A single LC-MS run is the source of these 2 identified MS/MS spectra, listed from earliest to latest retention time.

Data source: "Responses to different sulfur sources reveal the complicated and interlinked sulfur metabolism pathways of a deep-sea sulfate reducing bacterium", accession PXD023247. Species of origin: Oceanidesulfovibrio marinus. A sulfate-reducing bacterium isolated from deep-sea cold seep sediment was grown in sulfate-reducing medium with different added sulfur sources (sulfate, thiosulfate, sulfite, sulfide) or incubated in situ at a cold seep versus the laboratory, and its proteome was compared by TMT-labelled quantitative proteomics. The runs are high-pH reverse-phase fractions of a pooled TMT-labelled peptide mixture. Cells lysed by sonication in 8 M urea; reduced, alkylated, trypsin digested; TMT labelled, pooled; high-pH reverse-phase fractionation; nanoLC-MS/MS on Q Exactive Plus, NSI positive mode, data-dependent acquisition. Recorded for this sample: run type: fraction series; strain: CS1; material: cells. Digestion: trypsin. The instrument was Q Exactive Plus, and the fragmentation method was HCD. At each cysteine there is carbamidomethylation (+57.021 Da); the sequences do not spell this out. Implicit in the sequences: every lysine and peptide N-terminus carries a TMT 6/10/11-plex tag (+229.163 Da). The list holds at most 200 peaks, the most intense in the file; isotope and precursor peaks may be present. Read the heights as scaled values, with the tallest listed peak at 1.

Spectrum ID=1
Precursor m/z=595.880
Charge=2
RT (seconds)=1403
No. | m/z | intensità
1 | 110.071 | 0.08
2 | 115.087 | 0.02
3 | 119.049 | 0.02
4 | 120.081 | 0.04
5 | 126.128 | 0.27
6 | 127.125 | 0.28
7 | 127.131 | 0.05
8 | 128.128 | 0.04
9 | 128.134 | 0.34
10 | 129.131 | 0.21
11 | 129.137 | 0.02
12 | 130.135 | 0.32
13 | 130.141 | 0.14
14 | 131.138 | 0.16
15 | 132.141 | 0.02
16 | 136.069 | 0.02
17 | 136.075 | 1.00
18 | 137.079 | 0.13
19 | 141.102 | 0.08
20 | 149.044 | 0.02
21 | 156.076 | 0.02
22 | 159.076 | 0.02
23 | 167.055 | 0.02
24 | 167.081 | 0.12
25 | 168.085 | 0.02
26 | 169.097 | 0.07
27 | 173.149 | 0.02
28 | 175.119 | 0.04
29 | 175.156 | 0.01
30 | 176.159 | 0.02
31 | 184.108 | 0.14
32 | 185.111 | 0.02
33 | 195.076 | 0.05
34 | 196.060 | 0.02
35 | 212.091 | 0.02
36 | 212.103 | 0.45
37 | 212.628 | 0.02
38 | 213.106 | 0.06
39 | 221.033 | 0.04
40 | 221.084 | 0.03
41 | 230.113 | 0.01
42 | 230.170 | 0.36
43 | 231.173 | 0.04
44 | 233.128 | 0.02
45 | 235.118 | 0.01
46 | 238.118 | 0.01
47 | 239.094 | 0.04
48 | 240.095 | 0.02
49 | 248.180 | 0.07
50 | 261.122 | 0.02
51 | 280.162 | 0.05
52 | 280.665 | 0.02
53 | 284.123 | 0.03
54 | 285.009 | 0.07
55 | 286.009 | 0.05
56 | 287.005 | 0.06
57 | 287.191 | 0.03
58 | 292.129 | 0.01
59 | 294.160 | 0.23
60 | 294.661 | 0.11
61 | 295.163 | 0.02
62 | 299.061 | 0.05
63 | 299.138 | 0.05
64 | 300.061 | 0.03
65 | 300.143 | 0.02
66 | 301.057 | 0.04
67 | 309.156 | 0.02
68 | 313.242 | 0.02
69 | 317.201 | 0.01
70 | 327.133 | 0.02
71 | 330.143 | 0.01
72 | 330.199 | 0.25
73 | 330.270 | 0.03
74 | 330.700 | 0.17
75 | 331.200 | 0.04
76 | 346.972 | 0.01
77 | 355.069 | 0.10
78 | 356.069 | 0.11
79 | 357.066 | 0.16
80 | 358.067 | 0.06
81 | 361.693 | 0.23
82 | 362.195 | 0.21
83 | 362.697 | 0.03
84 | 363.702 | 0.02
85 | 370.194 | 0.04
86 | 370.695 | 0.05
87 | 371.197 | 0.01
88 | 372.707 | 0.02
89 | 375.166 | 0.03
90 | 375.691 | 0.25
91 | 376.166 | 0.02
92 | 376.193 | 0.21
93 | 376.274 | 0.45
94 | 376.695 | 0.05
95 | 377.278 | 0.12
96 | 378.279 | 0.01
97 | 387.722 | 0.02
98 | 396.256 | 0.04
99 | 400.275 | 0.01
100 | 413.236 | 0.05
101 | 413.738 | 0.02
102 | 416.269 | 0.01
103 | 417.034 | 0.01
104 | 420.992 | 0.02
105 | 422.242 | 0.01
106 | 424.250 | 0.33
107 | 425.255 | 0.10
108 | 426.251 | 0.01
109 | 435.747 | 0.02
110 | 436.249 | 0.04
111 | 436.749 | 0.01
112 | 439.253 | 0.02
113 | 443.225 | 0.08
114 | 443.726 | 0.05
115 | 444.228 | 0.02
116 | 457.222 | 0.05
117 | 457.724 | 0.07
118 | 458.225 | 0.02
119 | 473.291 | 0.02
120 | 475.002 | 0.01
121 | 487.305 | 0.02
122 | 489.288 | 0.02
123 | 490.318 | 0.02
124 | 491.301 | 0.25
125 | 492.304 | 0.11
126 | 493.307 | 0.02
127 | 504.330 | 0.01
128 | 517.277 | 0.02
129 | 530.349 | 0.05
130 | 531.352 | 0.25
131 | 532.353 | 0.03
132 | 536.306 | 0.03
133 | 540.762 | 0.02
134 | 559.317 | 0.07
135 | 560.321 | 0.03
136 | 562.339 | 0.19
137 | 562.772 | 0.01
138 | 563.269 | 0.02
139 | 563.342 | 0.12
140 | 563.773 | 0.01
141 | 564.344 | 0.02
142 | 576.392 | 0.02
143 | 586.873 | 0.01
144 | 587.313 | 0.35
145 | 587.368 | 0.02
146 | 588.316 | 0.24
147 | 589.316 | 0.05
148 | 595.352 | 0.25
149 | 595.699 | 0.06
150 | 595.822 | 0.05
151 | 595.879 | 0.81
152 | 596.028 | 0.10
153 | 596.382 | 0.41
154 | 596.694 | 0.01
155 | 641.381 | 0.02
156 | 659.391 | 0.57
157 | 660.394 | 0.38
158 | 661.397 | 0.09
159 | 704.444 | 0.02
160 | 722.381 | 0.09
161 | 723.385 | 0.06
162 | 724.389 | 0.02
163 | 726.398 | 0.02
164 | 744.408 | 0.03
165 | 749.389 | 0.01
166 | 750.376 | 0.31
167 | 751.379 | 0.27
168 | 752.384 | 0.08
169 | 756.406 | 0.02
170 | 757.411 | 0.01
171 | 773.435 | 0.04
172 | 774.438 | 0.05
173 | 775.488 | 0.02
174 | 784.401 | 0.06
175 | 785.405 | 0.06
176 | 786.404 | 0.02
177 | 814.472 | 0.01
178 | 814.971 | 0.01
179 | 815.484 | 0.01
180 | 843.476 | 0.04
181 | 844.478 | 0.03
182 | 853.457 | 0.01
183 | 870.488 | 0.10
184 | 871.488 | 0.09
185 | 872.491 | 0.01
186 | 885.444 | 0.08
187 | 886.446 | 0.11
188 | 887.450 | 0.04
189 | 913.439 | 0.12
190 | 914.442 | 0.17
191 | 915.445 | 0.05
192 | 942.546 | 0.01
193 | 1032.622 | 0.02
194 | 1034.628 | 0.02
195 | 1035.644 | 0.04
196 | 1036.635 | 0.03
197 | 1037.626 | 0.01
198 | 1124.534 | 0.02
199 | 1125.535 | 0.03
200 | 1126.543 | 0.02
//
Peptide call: SVAQSLK
Est. probability: 90%
Alternative assignments: none in contention
Chemical formula: C47[13C]8H97N11[15N]2O15 | Intensity explained: 25% | Observed mass: 1189.745 Da
Ions assigned: 126.128 -> tag reporter | 127.125 -> tag reporter | 127.131 -> tag reporter | 128.128 -> tag reporter | 128.134 -> tag reporter | 129.131 -> tag reporter | 129.137 -> tag reporter | 130.135 -> tag reporter | 130.141 -> tag reporter | 131.138 -> tag reporter | 132.141 -> tag reporter+i | 230.170 -> whole tag | 231.173 -> whole tag+i | 317.201 -> b1 | 376.274 -> y1 | 377.278 -> y1+i | 378.279 -> y1+2i | 416.269 -> b2 | 487.305 -> b3 | 576.392 -> y3 | 586.873 -> parent-18(2+) | 587.368 -> parent-17(2+) | 595.879 -> parent(2+) | 596.382 -> parent(2+)+i | 704.444 -> y4 | 775.488 -> y5
Likely co-fragmented peptide: GHYYYPNPADK (3+, m/z 594.98): 424.250 -> b2 | 491.301 -> y2 | 562.339 -> y3 | 587.313 -> b3 | 659.391 -> y4 | 750.376 -> b4 | 773.435 -> y5 | 870.488 -> y6 | 913.439 -> b5 | 1124.534 -> b7

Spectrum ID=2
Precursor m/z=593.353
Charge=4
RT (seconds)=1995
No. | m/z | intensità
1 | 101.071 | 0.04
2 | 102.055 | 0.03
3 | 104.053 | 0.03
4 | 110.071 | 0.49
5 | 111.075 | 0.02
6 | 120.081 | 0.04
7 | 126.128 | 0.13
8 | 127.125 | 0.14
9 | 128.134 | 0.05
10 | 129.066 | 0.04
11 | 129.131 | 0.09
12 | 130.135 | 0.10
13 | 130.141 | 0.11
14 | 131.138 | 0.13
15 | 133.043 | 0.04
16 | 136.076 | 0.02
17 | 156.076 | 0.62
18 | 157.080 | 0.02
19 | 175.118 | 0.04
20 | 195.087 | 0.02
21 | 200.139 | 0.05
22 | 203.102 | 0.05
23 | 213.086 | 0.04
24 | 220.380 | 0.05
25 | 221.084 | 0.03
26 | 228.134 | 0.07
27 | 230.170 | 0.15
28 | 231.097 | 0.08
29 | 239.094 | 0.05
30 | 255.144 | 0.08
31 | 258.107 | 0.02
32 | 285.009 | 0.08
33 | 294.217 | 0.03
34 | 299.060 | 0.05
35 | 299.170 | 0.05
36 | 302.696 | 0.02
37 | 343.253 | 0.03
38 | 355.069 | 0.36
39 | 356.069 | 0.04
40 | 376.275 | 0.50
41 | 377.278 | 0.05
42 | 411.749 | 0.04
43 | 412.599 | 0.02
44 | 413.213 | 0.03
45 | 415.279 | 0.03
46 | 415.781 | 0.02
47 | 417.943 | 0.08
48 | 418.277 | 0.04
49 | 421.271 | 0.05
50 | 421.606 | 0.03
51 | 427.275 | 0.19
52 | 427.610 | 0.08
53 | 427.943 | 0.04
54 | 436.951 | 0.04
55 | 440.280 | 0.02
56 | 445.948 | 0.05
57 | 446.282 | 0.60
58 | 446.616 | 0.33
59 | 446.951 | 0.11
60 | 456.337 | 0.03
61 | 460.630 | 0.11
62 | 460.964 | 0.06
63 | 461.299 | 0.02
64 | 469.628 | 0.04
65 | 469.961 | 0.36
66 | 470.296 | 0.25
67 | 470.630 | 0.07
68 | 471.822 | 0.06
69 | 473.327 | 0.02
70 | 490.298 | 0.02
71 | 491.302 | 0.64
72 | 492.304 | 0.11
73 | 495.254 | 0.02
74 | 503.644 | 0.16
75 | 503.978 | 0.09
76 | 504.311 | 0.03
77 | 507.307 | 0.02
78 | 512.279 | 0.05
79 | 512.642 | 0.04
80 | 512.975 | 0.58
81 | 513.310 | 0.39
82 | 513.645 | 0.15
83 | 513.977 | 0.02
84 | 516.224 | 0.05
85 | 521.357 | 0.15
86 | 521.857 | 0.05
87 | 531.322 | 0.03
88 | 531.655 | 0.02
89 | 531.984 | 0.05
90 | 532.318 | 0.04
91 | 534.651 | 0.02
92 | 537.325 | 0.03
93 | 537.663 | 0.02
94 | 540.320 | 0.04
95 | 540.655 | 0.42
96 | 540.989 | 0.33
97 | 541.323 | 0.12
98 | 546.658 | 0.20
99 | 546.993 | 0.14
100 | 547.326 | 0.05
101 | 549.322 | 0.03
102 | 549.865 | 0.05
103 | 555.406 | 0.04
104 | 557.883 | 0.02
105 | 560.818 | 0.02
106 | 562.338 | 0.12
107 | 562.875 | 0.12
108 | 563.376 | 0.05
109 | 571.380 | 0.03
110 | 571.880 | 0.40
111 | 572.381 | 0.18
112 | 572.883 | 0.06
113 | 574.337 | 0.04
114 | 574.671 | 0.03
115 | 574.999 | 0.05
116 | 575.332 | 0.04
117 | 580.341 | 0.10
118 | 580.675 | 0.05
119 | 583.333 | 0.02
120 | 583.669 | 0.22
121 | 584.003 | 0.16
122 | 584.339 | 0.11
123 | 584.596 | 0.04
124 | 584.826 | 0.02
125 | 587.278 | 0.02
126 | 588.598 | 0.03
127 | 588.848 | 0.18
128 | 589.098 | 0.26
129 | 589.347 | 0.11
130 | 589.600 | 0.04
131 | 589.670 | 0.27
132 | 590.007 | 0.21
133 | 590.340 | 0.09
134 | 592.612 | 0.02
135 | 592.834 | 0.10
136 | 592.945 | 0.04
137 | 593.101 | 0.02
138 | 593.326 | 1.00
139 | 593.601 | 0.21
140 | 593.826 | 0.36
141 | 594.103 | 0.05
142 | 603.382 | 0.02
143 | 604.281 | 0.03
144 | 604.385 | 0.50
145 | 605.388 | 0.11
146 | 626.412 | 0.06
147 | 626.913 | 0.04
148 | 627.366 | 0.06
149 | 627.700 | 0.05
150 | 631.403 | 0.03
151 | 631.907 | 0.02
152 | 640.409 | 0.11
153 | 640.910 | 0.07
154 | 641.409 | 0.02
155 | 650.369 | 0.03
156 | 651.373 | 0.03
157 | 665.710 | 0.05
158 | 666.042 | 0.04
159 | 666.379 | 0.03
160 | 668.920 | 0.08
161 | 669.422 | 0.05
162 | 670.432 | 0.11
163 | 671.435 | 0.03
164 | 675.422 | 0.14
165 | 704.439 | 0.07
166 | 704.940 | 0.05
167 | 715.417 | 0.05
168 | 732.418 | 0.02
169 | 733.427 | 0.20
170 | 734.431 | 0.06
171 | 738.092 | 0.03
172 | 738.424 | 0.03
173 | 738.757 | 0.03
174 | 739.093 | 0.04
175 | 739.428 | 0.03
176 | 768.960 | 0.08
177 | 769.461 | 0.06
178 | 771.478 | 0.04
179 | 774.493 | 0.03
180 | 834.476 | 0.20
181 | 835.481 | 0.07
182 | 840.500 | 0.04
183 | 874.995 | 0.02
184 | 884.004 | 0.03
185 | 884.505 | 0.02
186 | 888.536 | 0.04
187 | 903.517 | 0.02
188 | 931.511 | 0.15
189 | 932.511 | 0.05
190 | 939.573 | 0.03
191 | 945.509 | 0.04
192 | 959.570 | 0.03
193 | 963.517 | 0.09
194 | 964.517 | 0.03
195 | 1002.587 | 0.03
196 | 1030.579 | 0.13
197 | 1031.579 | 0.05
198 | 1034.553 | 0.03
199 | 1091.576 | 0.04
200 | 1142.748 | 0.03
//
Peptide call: KIELVTHGAETELDK
Est. probability: 99%
Alternative assignments: none in contention
Chemical formula: C97[13C]12H183N22[15N]3O32 | Intensity explained: 57% | Observed mass: 2369.383 Da
Ions assigned: 101.071 -> GA-28 internal | 102.055 -> immonium E | 110.071 -> immonium H | 111.075 -> immonium H+i | 126.128 -> tag reporter | 127.125 -> tag reporter | 128.134 -> tag reporter | 129.066 -> GA internal | 129.131 -> tag reporter | 130.135 -> tag reporter | 130.141 -> tag reporter | 131.138 -> tag reporter | 195.087 -> HG internal | 203.102 -> ET-28 internal | 213.086 -> ET-18 internal | 230.170 -> whole tag | 231.097 -> ET internal | 258.107 -> GAE internal | 294.217 -> b1(2+) | 302.696 -> y3(2+) | 376.275 -> y1 | 377.278 -> y1+i | 415.279 -> b3(2+) | 415.781 -> b3(2+)+i | 427.275 -> b7(3+) | 427.610 -> b7(3+)+i | 427.943 -> b7(3+)+2i | 446.282 -> b8(3+) | 446.616 -> b8(3+)+i | 446.951 -> b8(3+)+2i | 469.961 -> b9(3+) | 470.296 -> b9(3+)+i | 470.630 -> b9(3+)+2i | 471.822 -> b4(2+) | 491.302 -> y2 | 492.304 -> y2+i | 512.975 -> b10(3+) | 513.310 -> b10(3+)+i | 513.645 -> b10(3+)+2i | 513.977 -> b10(3+)+3i | 521.357 -> b5(2+) | 521.857 -> b5(2+)+i | 546.658 -> b11(3+) | 546.993 -> b11(3+)+i | 547.326 -> b11(3+)+2i | 562.875 -> b6-18(2+) | 563.376 -> b6-18(2+)+i | 571.880 -> b6(2+) | 572.381 -> b6(2+)+i | 572.883 -> b6(2+)+2i | 588.848 -> parent-18(4+) | 589.098 -> parent-17(4+) | 589.347 -> parent-17(4+)+i | 589.600 -> parent-17(4+)+2i | 589.670 -> b12(3+) | 590.007 -> b12(3+)+i | 590.340 -> b12(3+)+2i | 604.385 -> y3 | 605.388 -> y3+i | 627.366 -> b13(3+) | 627.700 -> b13(3+)+i | 631.403 -> b7-18(2+) | 631.907 -> b7-18(2+)+i | 640.409 -> b7(2+) | 640.910 -> b7(2+)+i | 641.409 -> b7(2+)+2i | 665.710 -> b14(3+) | 666.042 -> b14(3+)+i | 666.379 -> b14(3+)+2i | 668.920 -> b8(2+) | 669.422 -> b8(2+)+i | 704.439 -> b9(2+) | 704.940 -> b9(2+)+i | 715.417 -> y4-18 | 733.427 -> y4 | 734.431 -> y4+i | 768.960 -> b10(2+) | 769.461 -> b10(2+)+i | 834.476 -> y5 | 835.481 -> y5+i | 874.995 -> b12-18(2+) | 884.004 -> b12(2+) | 884.505 -> b12(2+)+i | 945.509 -> y6-18 | 963.517 -> y6 | 964.517 -> y6+i | 1034.553 -> y7 | 1091.576 -> y8 | 1142.748 -> b6